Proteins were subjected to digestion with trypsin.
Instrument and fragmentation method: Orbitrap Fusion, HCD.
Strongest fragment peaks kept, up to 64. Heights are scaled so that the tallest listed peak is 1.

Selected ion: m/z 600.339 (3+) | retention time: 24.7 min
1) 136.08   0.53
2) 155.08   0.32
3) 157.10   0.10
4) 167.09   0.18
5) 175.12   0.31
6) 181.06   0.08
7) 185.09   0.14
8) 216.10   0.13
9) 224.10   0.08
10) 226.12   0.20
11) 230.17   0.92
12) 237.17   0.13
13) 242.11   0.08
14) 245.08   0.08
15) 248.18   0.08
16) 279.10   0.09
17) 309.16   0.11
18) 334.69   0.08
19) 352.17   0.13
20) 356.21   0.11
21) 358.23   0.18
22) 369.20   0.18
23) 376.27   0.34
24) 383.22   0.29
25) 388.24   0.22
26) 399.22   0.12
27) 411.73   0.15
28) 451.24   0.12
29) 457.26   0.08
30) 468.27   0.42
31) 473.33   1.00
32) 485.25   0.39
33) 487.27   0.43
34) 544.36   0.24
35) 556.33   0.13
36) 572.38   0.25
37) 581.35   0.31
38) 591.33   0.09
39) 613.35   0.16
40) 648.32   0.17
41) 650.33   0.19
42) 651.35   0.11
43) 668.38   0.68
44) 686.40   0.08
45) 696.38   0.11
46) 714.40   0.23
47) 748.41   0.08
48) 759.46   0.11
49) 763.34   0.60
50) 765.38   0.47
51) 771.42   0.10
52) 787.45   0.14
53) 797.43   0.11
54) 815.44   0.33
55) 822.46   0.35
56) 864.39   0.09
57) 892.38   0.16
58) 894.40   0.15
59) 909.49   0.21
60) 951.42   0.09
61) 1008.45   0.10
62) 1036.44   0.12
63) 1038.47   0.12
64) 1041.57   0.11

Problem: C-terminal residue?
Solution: K (lysine).

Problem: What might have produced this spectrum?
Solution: (tmt)-GTPAGTTPGASQAPK(tmt) (prob. 99%)

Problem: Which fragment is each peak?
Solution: 376.27 (y(1)), 473.33 (y(2)), 237.17 (y(2) 2+), 544.36 (y(3)), 759.46 (y(5)), 388.24 (b(2)), 556.33 (b(4)), 613.35 (b(5)), 714.40 (b(6)), 815.44 (b(7)), 696.38 (b(6)-H2O), 797.43 (b(7)-H2O), 686.40 (a(6)), 787.45 (a(7)), 216.10 (internal GAS), 226.12 (internal PAG), 230.17 (whole tag)

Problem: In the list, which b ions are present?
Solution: b2, b4, b5, b6 and b7.